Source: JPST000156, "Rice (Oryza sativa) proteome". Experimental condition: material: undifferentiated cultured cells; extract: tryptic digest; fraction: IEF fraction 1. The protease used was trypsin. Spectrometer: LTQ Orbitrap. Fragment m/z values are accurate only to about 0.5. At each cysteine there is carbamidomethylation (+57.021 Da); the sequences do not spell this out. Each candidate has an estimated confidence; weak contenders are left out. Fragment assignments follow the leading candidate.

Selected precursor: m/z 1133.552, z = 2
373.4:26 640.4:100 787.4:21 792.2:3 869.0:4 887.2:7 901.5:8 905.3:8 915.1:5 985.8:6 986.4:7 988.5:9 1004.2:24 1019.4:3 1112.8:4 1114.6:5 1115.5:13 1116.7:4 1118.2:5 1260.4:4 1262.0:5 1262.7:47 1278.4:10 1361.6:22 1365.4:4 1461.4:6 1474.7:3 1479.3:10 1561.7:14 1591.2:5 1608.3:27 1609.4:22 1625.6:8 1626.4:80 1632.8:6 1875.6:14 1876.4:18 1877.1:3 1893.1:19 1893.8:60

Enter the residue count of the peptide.
A total of 20 residues.

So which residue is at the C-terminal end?
It is arginine (R).

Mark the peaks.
{"y(3)": 373.4, "y(6)": 640.4, "y(7)": 787.4, "b(7)": 792.2, "b(8)-H2O": 887.2, "y(8)": 901.5, "b(8)": 905.3, "b(9)-H2O": 986.4, "y(9)": 988.5, "b(9) or y(18)-NH3++": 1004.2, "b(11)-H2O": 1260.4, "y(11)": 1262.7, "b(11)": 1278.4, "y(12)": 1361.6, "b(12)": 1365.4, "b(13)-H2O": 1461.4, "y(13)": 1474.7, "y(14)": 1561.7, "b(14)": 1626.4, "y(15)": 1632.8, "b(17)-H2O": 1875.6, "b(17)-H2O iso1": 1876.4, "b(17)": 1893.8}

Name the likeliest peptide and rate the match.
ELDLYASLVNCSNFPGLPTR [99%]